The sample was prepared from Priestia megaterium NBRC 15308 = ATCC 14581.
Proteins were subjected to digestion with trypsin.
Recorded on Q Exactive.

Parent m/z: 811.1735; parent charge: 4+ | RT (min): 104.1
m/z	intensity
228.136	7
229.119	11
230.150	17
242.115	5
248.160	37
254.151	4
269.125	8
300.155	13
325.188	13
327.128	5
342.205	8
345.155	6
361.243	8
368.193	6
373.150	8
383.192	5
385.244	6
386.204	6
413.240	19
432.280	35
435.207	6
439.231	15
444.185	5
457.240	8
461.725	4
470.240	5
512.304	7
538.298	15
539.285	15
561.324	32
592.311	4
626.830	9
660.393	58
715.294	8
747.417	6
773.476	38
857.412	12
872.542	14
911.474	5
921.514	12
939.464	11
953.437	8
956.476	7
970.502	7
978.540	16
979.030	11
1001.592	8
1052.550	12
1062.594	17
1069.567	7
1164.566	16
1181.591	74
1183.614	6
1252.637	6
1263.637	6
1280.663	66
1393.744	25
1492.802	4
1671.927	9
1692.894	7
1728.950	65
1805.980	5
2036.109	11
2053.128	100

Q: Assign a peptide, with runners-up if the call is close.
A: GLNTAVGDEGGFAPNLGSNREALEVIVEAITK
Confidence: 99%

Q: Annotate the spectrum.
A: 2053.128: y19; 1728.950: y16; 660.393: y6; 773.476: y7; 248.160: y2; 432.280: y4; 561.324: y5; 413.240: internal ALEV; 1062.594: y20^2; 230.150: y2-H2O; 978.540: y18^2; 538.298: b6-H2O; 439.231: b5-H2O; 539.285: b6-NH3; 872.542: y8; 300.155: internal VEA; 325.188: internal PNL; 921.514: y17^2; 2036.109: y19-NH3; 229.119: internal EV; 1671.927: y15; 953.437: b11-H2O; 342.205: internal LEV; 361.243: y3; 1001.592: y9; 457.240: b5; 228.136: internal LN; 386.204: b4; 368.193: b4-H2O